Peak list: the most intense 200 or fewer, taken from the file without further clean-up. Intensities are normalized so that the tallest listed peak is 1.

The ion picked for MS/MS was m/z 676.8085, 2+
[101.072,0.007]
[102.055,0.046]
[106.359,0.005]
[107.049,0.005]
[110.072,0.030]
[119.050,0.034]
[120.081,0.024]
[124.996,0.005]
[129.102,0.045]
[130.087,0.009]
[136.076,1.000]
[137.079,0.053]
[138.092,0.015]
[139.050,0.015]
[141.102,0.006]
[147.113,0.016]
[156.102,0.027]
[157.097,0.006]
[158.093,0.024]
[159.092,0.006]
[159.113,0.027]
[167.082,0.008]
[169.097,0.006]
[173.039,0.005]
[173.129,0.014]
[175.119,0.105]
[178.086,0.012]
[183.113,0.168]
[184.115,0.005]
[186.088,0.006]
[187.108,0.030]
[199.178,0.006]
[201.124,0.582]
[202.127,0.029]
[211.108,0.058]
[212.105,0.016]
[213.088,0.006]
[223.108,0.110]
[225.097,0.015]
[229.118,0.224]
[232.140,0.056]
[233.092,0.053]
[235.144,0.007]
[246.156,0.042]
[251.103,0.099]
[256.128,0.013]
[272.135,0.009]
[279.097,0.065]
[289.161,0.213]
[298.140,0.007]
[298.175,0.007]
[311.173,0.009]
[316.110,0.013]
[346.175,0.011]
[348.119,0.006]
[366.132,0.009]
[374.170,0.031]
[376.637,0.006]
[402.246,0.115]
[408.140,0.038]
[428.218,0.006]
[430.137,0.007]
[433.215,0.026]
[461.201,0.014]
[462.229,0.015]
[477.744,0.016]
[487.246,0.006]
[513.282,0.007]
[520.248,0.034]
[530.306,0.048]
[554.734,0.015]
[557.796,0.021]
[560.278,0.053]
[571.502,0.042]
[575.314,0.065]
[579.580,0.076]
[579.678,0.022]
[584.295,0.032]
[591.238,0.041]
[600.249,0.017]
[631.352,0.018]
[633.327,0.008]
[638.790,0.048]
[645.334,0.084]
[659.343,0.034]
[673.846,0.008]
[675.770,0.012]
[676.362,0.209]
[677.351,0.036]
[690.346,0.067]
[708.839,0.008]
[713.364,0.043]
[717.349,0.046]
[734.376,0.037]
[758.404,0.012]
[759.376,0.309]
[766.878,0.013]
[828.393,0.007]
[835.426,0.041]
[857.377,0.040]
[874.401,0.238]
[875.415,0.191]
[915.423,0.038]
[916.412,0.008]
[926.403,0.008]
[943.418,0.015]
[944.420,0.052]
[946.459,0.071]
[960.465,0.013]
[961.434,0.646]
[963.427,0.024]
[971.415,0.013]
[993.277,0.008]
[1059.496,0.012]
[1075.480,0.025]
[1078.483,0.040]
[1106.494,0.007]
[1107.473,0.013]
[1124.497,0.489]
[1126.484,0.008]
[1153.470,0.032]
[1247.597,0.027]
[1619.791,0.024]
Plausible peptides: {"EVYSDNS(+27.99)QLGGR": 0.90}
PTMs: formylation on S7 | Formula: C55H85N17O23 | Calculated monoisotopic mass: 1351.6004 Da | Share of listed intensity explained: 65% | Backbone bonds with an ion: 10 of 11 | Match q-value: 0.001 | Species: Trypanosoma brucei | Precursor neutral mass: 1351.602 Da | Order not fixed by the main ion series: E1-V2
Peak identities: 101.072 (imm Q), 102.055 (a1), 136.076 (imm Y), 137.079 (imm Y iso1), 158.093 (y1-NH3), 175.119 (y1), 201.124 (a2), 202.127 (a2 iso1), 211.108 (b2-H2O), 223.108 (internal YS-CO), 229.118 (b2), 232.140 (y2), 233.092 (internal YS-H2O), 251.103 (internal YS), 272.135 (y3-NH3), 289.161 (y3), 348.119 (internal YSD-H2O), 366.132 (internal YSD), 374.170 (b3-H2O), 402.246 (y4), 461.201 (b4-H2O), 513.282 (y5-NH3), 530.306 (y5), 645.334 (y6), 759.376 (y7), 857.377 (y8-NH3), 874.401 (y8), 943.418 (y9-H2O), 961.434 (y9), 1106.494 (y10-H2O), 1107.473 (y10-NH3), 1124.497 (y10)

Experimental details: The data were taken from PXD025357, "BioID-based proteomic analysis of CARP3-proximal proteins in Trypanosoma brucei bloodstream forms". Sampled organism(s): Trypanosoma brucei. Sample details: material: cells; time: bloodstream form. Digestion of the proteins employed trypsin. These spectra were measured on Q Exactive. Processing: isotope clusters collapsed and converted to charge 1; other peaks left as measured.